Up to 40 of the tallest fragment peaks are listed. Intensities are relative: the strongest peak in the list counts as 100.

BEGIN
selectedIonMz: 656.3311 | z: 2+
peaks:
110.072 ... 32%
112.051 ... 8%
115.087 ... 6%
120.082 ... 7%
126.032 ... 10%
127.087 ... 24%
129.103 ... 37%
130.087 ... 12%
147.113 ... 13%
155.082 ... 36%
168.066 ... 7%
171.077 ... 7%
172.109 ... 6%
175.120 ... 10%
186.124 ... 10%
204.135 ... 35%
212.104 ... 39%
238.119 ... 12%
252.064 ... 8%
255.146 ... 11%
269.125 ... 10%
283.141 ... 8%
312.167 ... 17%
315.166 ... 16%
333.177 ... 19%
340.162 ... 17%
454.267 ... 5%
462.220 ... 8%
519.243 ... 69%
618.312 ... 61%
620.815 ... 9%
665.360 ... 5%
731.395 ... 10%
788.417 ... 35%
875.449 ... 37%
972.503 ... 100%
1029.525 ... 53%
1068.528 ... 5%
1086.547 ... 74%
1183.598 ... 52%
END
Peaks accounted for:
- y10+, 972.503
- y12+, 1086.547
- y5+, 519.243
- y6+, 618.312
- y11+, 1029.525
- y13+, 1183.598
- int GPG, 212.104
- y1-H2O+, 129.103
- y9+, 875.449
- int GP, 155.082
- y2+, 204.135
- y8+, 788.417
- int GP-CO, 127.087
- y3+, 333.177
- a5+, 312.167
- b5+, 340.162
- y3-H2O+, 315.166
- y1+, 147.113
- y1-NH3+, 130.087
- a4+, 255.146
- int GPGG, 269.125
- y2-H2O+, 186.124
- y7+, 731.395
- y14++, 620.815
- b4+, 283.141
- y4+, 462.220
- int PSGIV, 454.267
- y12-H2O+, 1068.528
Putative peptide: AGPGGPSGIVGEEGK - 99%
Modified residues: none
Molecular formula: C55H90N16O21
Theoretical neutral mass: 1310.6466 Da
Intensity explained: 87%
Cleavages seen: 14 of 14
Protein match: Uncharacterized protein (A0A913WXS5)
Organism: Exaiptasia diaphana
Residues whose order the peaks leave open: none

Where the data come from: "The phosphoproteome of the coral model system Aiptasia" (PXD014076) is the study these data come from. The specimen is from Exaiptasia diaphana. Urea lysis, FASP trypsin/Lys-C digestion, high pH reversed-phase fractionation, TiO2 phosphopeptide enrichment, nanoLC on C18 with Q Exactive HF (DDA) or Orbitrap Fusion Lumos (DIA). Sample conditions: material: whole anemones; extract: TiO2 phosphopeptide enrichment after high pH fractionation. Enzyme: trypsin. Fragment m/z values are singly charged equivalents where a charge could be assigned, and as recorded otherwise.